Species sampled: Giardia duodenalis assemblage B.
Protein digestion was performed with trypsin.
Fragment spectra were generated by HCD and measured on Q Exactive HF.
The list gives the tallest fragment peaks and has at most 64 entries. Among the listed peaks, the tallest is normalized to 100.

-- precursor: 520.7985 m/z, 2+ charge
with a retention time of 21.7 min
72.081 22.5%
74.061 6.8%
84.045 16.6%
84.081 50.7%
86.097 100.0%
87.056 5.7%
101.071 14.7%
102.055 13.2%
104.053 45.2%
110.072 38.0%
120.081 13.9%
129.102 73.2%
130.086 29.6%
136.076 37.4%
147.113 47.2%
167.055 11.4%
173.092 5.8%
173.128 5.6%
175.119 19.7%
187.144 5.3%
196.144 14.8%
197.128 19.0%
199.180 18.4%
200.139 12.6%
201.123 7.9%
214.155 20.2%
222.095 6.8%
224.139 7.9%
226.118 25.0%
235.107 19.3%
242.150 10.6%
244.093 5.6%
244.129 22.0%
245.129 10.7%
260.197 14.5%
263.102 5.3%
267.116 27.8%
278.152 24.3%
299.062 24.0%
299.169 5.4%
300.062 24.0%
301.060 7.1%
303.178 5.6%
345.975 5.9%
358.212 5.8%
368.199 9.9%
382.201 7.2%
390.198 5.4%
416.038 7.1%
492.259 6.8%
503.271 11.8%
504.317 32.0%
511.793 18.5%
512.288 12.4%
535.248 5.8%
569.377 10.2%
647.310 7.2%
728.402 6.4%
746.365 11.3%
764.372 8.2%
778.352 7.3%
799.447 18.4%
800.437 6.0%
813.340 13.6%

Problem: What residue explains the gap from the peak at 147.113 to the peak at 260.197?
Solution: Subtraction gives 113.084, which matches the residue mass of leucine or isoleucine (L/I) (113.084).

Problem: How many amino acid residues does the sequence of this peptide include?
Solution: The peptide is 9 residues long.

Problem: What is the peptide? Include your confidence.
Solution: QLASHPFIK
Match confidence: firm

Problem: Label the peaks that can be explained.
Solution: 147.11 -> y1, 260.20 -> y2, 504.32 -> y4, 728.40 -> y6, 799.45 -> y7, 242.15 -> b2, 129.10 -> y1-H2O, 130.09 -> y1-NH3, 224.14 -> b2-H2O, 764.37 -> b7-NH3, 101.07 -> a1, 214.16 -> a2, 511.79 -> precursor-H2O(2+), 512.29 -> precursor-NH3(2+), 358.21 -> int(PFI), 84.05 -> Imm-Q-NH3, 84.08 -> Imm-K-NH3, 86.10 -> Imm-L/I, 110.07 -> Imm-H, 120.08 -> Imm-F